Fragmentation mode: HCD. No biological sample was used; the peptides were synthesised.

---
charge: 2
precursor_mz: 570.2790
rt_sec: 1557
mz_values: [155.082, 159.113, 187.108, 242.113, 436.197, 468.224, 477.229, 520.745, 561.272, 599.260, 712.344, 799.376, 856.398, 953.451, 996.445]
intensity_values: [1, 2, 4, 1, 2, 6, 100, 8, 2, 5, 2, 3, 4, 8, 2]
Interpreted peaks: int PG 155.08, a2 159.11, b2 187.11, int SPG 242.11, y3 436.20, y8-H2O++ 468.22, y8++ 477.23, y9++ 520.75, precursor-H2O++ 561.27, y4 599.26, y5 712.34, y6 799.38, y7 856.40, y8 953.45
Potential peptides:
#1 VSPGSLYTC(cam)R 0.99
Mods: carbamidomethylation on C9
Elemental formula: C48H78N14O16S
Theoretical neutral mass: 1138.5441 Da
Share of listed intensity explained: 99%
Observed mass: 1138.543 Da
Order not shown by the fragments: T8-R10